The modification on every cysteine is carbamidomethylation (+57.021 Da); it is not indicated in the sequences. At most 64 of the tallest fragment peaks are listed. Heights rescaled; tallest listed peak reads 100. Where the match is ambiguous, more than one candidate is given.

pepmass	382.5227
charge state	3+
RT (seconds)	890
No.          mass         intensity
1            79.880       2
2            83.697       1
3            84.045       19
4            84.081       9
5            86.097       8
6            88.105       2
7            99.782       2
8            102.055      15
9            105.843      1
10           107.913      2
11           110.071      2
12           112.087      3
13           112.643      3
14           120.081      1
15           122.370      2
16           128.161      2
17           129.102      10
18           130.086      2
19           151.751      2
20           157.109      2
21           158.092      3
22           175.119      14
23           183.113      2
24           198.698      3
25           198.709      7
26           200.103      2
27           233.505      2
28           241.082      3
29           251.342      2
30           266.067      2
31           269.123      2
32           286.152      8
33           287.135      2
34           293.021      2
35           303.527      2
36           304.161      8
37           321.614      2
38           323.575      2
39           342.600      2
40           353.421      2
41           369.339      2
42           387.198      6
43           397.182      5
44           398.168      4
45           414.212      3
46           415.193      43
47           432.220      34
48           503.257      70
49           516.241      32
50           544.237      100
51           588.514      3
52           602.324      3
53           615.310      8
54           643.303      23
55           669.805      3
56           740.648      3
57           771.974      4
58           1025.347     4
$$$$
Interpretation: REEEVAQER
Match confidence: 99%
Modifications: none; Formula: C45H76N16O19; Theoretical neutral mass: 1144.5473 Da; Precursor mass error: -0.9 ppm; Matched intensity: 80%; Bond coverage: 7 of 8; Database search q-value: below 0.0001; Precursor neutral mass: 1144.546 Da
Peak labels: 84.045: imm E-H2O; 102.055: imm E; 112.087: imm R-NH3; 157.109: y1-H2O; 158.092: y1-NH3; 175.119: y1; 200.103: int. AQ; 269.123: b2-NH3; 286.152: b2; 287.135: y2-NH3; 304.161: y2; 387.198: a3; 397.182: b3-H2O; 398.168: b3-NH3; 414.212: y3-H2O; 415.193: b3; 432.220: y3; 503.257: y4; 516.241: a4; 544.237: b4; 602.324: y5; 615.310: a5; 643.303: b5

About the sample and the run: This sample is of Schistosoma mansoni origin. Protein cleavage by trypsin.